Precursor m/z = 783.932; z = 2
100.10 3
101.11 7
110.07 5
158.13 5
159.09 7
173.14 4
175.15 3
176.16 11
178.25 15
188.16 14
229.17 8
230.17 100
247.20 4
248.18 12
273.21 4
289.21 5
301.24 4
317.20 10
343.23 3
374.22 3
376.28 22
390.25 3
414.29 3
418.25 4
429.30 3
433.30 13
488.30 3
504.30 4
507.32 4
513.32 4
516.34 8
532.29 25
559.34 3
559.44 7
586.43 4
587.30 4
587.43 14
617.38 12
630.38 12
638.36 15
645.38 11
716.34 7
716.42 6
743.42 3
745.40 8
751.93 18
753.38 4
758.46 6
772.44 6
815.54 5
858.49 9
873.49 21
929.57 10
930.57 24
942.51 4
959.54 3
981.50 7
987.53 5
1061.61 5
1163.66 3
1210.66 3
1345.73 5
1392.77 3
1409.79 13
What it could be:
1. (tmt)-STNILDNM(ox)GK(tmt): confident, 99%
PTMs: a TMT 6/10/11-plex tag on the N-terminus, oxidation on M8 and a TMT 6/10/11-plex tag on K10; Chemical formula: C60[13C]8H117N15[15N]2O22S; Backbone bonds with an ion: 9 of 9; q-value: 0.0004; Protein match: WD repeat and HMG-box DNA-binding protein 1 (WDHD1, O75717); Position in protein: 932-941; Observed mass: 1565.849 Da; Order not fixed by the main ion series: none
Peaks accounted for:
100.10 3 unassigned
101.11 7 unassigned
110.07 5 unassigned
158.13 5 unassigned
159.09 7 unassigned
173.14 4 unassigned
175.15 3 unassigned
176.16 11 unassigned
178.25 15 unassigned
188.16 14 unassigned
229.17 8 unassigned
230.17 100 cleaved tag
247.20 4 unassigned
248.18 12 unassigned
273.21 4 unassigned
289.21 5 a1
301.24 4 unassigned
317.20 10 b1
343.23 3 unassigned
374.22 3 unassigned
376.28 22 y1
390.25 3 a2
414.29 3 unassigned
418.25 4 b2
429.30 3 unassigned
433.30 13 y2
488.30 3 unassigned
504.30 4 a3
507.32 4 unassigned
513.32 4 unassigned
516.34 8 y3-CH4SO
532.29 25 b3
559.34 3 unassigned
559.44 7 unassigned
586.43 4 unassigned
587.30 4 unassigned
587.43 14 unassigned
617.38 12 a4
630.38 12 y4-CH4SO
638.36 15 unassigned
645.38 11 b4
716.34 7 unassigned
716.42 6 unassigned
743.42 3 unassigned
745.40 8 y5-CH4SO
751.93 18 precursor-CH4SO++
753.38 4 unassigned
758.46 6 b5
772.44 6 unassigned
815.54 5 unassigned
858.49 9 y6-CH4SO
873.49 21 b6
929.57 10 unassigned
930.57 24 unassigned
942.51 4 unassigned
959.54 3 a7
981.50 7 unassigned
987.53 5 b7
1061.61 5 unassigned
1163.66 3 unassigned
1210.66 3 unassigned
1345.73 5 unassigned
1392.77 3 unassigned
1409.79 13 unassigned

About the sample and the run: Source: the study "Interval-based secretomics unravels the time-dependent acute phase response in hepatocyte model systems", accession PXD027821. The biological source of the sample is Homo sapiens. The sample: material: secretome (cell culture supernatant). Protein digestion was performed with trypsin. Spectra were acquired on Q Exactive.